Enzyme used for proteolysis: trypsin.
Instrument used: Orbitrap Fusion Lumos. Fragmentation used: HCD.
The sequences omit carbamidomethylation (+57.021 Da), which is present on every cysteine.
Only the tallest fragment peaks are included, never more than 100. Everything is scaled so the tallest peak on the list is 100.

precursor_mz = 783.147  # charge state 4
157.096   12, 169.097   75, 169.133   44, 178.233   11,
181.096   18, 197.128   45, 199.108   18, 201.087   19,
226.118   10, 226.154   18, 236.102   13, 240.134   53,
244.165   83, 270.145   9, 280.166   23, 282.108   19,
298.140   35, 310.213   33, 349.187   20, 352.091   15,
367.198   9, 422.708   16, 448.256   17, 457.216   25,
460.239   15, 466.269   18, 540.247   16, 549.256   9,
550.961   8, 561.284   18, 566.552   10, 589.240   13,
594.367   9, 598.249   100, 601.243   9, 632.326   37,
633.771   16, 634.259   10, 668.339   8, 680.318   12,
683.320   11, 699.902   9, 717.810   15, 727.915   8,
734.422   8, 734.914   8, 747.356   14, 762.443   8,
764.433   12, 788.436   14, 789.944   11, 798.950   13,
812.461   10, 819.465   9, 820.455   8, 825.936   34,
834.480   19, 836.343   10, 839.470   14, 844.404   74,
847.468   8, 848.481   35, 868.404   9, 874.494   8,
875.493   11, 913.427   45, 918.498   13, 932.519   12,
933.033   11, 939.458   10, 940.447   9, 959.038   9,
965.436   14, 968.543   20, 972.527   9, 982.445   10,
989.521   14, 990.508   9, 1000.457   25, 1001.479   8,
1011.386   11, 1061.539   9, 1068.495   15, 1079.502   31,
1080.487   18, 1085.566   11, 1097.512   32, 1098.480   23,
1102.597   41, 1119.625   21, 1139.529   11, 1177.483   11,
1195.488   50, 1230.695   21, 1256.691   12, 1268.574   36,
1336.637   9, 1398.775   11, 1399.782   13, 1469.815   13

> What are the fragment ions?
mz,ion
169.10,int(PA)
169.13,a2
181.10,int(PT-H2O)
197.13,b2
199.11,int(PT)
226.15,y2-H2O
240.13,int(PAA)
244.17,y2
270.15,int(APT)
310.21,b3
352.09,int(PSS[Phospho])
367.20,int(PAPT)
422.71,y8^2
457.22,y9-H3PO4^2
460.24,y4
466.27,int(PAPTV)
549.26,y11-H3PO4^2
561.28,y5
589.24,y11-H2O^2
598.25,y11^2
601.24,int(PDATSE)
632.33,y6
633.77,y12^2
699.90,b13^2
717.81,y14^2
747.36,y7
788.44,b7
789.94,b15-H2O^2
798.95,b15^2
839.47,b16-H2O^2
844.40,y8
848.48,b16^2
913.43,y9-H3PO4
932.52,b18^2
959.04,b19-H2O^2
989.52,b9
1000.46,y10-H3PO4
1011.39,y9
1085.57,b10-NH3
1097.51,y11-H3PO4
1102.60,b10
1177.48,y11-H2O
1195.49,y11
1230.70,b11
1336.64,y14-H3PO4
1398.78,b13
1399.78,b13 isotope

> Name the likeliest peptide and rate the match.
PVLLNNHSNLKPAPTVPAAPSS[Phospho]PDATSEPK (high)

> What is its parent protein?
Cell cycle exit and neuronal differentiation protein 1 (Cend1, Q9JKC6), residues 69 to 98.

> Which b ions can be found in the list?
b2, b3, b7, b9, b10, b11, b13, b15, b16 and b18.

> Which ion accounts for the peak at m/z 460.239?
The ion at m/z 460.239 is y4, corresponding to the last 4 residues (SEPK), charge 1+.